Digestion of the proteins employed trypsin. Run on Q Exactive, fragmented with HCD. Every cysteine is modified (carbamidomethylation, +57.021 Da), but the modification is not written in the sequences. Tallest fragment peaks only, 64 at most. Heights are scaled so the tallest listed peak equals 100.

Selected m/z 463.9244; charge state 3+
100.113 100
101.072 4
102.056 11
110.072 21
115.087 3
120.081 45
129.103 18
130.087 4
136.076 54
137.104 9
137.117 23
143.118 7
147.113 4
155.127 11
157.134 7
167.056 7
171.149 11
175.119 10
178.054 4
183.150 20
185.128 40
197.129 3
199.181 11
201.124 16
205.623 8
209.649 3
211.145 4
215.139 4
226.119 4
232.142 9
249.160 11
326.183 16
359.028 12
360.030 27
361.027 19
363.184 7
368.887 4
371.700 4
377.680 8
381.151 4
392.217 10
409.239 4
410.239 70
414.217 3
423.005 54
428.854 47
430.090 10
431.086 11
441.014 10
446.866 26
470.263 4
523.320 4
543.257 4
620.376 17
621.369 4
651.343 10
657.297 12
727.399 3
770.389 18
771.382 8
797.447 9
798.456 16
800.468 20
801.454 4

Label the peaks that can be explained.
y1 185.128 | y3 410.239 | y3++ 205.623 | y4 523.320 | y5 620.376 | b3 414.217 | b4 543.257 | b5 657.297 | b6 770.389 | a2 249.160 | internal-HEN 381.151 | immonium Q 101.072 | immonium E 102.056 | immonium H 110.072 | immonium Y 136.076

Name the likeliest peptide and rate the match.
YLHENLPIPQR[+10.0083] (99%)

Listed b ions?
b3, b4, b5 and b6.

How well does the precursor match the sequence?
Theoretical m/z = 463.9219, thus error = +5.3 ppm.

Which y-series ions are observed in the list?
y1, y3, y4 and y5.